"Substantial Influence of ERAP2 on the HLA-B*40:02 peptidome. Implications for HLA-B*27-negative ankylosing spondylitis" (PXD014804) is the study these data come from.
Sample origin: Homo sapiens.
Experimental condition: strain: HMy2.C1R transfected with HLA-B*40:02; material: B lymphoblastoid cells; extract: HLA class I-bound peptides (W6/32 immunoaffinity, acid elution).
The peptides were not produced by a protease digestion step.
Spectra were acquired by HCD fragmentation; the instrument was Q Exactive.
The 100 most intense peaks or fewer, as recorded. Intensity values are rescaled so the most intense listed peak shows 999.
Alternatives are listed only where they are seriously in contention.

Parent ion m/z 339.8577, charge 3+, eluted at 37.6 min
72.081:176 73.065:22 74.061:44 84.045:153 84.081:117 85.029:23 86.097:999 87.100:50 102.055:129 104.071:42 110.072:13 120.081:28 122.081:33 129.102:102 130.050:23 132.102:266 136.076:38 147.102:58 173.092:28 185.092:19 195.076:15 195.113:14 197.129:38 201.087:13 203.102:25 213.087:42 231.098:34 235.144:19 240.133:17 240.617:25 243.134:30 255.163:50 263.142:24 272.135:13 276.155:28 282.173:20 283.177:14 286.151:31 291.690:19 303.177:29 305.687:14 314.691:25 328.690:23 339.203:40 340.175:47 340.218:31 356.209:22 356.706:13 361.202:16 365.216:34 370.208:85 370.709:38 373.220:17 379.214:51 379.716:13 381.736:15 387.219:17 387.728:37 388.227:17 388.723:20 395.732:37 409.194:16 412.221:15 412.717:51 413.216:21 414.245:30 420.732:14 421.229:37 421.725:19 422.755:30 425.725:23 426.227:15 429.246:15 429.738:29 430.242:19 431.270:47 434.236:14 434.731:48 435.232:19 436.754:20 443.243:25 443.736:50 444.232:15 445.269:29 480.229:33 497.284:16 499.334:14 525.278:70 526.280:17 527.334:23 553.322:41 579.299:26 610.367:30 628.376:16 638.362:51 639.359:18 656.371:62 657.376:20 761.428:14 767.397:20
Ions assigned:
  74.061 Imm-T
  84.045 Imm-E-H2O
  84.081 Imm-K-NH3
  86.097 Imm-L/I
  87.100 Imm-L/I 13C
  102.055 Imm-E
  132.102 y1
  203.102 internal-ET-CO
  213.087 internal-ET-H2O
  231.098 internal-ET
  243.134 y2-H2O
  255.163 b4-H2O^2
  286.151 b2
  328.690 b5^2
  370.208 b6-H2O^2
  370.709 b6-H2O^2 13C
  379.214 b6^2
  379.716 b6^2 13C
  414.245 b3
  434.731 b7-H2O^2
  435.232 b7-H2O^2 13C
  443.736 b7^2
  499.334 a4
  527.334 b4
  628.376 a5
  638.362 b5-H2O
  656.371 b5
  657.376 b5 13C
Candidate peptides:
- REKIETEL | 98%
Calculated mass: 1016.5502 Da
Bond coverage: 6 of 7
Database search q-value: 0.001
Source protein: 14-3-3 protein zeta/delta (YWHAZ, P63104)
Location: 83-90
Precursor neutral mass: 1016.551 Da
Residues the ladder does not order: R1-E2